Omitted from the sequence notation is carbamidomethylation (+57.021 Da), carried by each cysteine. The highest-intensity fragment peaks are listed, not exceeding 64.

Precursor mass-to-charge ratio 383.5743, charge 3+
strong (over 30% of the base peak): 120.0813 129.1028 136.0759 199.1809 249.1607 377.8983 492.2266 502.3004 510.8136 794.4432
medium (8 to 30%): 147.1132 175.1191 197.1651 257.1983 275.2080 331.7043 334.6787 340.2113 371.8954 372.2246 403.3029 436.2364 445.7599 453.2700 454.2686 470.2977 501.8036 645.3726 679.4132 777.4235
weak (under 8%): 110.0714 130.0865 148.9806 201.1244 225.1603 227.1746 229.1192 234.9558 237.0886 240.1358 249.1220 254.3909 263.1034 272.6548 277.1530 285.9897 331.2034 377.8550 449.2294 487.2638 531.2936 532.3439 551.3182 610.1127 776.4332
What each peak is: 147.1132 = y1 | 275.2080 = y2 | 403.3029 = y3 | 532.3439 = y4 | 679.4132 = y5 | 340.2113 = y5^2 | 794.4432 = y6 | 454.2686 = y7^2 | 510.8136 = y8^2 | 470.2977 = b4 | 501.8036 = b8^2 | 129.1028 = y1-18 | 130.0865 = y1-17 | 257.1983 = y2-18 | 331.2034 = y5-18^2 | 776.4332 = y6-18 | 502.3004 = y8-17^2 | 225.1603 = b2-17 | 453.2700 = b4-17 | 377.8983 = precursor-17^3 | 199.1809 = int(LL-28) | 201.1244 = int(LD-28) | 227.1746 = int(LL) | 229.1192 = int(LD) | 263.1034 = int(DF) | 120.0813 = imm(F)
Candidates:
1. KLLDFEKKK (99%)
Modifications: none
Formula: C54H93N13O14
Monoisotopic mass: 1147.6965 Da
Error: +4.0 ppm
Matched intensity: 61%
Bonds covered: 8 of 8
Source protein: Cadherin-6 (CDH6, P55285)
Location: 333-341
Organism: Homo sapiens
Precursor neutral mass: 1147.701 Da
Stretches of unproven order: none

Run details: In terms of species, the sample is from Homo sapiens. The digest was prepared with trypsin. Dissociation method: HCD.